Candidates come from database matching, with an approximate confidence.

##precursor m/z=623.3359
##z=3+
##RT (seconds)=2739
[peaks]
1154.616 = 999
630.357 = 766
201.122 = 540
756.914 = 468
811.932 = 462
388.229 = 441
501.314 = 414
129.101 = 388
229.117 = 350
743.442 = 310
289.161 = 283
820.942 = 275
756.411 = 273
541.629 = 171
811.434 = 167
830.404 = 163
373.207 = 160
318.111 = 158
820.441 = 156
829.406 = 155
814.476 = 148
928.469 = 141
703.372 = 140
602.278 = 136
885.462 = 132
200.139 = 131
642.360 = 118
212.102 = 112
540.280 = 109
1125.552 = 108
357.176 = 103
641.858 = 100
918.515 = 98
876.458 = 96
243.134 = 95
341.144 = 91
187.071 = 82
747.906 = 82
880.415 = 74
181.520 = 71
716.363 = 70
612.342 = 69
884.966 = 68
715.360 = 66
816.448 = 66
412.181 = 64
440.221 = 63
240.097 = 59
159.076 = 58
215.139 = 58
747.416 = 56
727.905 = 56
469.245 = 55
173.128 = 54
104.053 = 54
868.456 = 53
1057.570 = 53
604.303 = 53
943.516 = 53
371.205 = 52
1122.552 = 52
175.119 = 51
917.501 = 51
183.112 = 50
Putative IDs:
* VEQGTAKPNEAIEIVGGR (confidence 99%)
Modified residues: none
Molecular formula: C79H134N24O28
Calculated monoisotopic mass: 1866.9799 Da
Mass error: +3.2 ppm
Explained intensity: 73%
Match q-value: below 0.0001
From protein: Elongation factor Tu (TGME49_262380, A0A125YJ84)
Location: 387-404
Species: Toxoplasma gondii
Residues whose order the peaks leave open: T5-A6
Fragment assignments: 159.076 -> internal GT; 175.119 -> y1; 200.139 -> internal AK; 201.122 -> a2; 212.102 -> internal PN; 215.139 -> internal IE-CO; 229.117 -> b2; 243.134 -> internal IE; 289.161 -> y3; 341.144 -> internal PNE; 357.176 -> b3; 371.205 -> y4-NH3; 388.229 -> y4; 412.181 -> internal PNEA; 501.314 -> y5; 612.342 -> y6-H2O; 630.357 -> y6; 641.858 -> y12^2; 642.360 -> y12^2 M+1; 727.905 -> y14^2; 743.442 -> y7; 747.906 -> y15-NH3^2; 756.411 -> y15^2; 756.914 -> y15^2 M+1; 811.434 -> b8; 811.932 -> y16-NH3^2; 814.476 -> y8; 820.441 -> y16^2; 820.942 -> y16^2 M+1; 876.458 -> y17-NH3^2; 884.966 -> y17^2; 885.462 -> y17^2 M+1; 943.516 -> y9; 1057.570 -> y10; 1125.552 -> b11; 1154.616 -> y11

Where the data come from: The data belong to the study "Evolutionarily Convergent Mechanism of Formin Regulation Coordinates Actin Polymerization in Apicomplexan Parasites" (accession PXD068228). Sample origin: Toxoplasma gondii ME49. Recorded for this sample: strain: ME49; extract: in-gel tryptic digest. Digestion protease: trypsin. Spectra from Orbitrap Eclipse.